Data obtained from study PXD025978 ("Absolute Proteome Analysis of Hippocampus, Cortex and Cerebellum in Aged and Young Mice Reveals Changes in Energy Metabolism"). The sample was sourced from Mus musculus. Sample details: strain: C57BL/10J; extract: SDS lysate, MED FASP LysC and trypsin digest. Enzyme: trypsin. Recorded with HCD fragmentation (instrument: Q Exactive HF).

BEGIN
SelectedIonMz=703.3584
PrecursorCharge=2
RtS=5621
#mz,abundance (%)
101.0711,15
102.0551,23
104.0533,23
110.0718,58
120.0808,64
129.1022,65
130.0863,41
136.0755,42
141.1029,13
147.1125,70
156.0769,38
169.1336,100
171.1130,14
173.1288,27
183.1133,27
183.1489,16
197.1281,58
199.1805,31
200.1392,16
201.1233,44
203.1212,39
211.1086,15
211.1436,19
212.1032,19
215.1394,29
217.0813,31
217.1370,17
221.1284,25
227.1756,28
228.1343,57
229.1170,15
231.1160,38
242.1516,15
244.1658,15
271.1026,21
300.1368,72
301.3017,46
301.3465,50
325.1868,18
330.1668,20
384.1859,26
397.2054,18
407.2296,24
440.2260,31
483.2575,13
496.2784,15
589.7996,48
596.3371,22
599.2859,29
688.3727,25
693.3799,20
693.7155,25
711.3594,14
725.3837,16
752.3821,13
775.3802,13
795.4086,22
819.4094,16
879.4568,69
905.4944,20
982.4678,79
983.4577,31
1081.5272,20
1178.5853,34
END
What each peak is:
156.08	y1 +H
271.10	y2 +D
384.19	y3 +I
483.26	y4 +V
596.34	y5 +L
711.36	y6 +D
879.46	y8 +PA
440.23	y8++
982.47	y9 +C
1081.53	y10 +V
1178.59	y11 +P
589.80	y11++
228.13	b2 +IN
325.19	b3 +P
211.11	b2-NH3
407.23	b4-NH3
200.14	a2
300.14	internal PVC
397.21	internal PADL
496.28	internal PADLV
110.07	imm. H
Candidate: INPVCPADLVIDH (very high, 99%)
Chemical formula: C62H100N16O19S
Mass error: -3.5 ppm
Matched intensity: 35%
Backbone bonds with an ion: 10 of 12
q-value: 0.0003
From protein: Cytoplasmic aconitate hydratase (Aco1, P28271)
Location: 114-126
Observed mass: 1404.702 Da
Peptide ends: one end was not made by the enzyme
Residues whose order the peaks leave open: I1-N2, P6-A7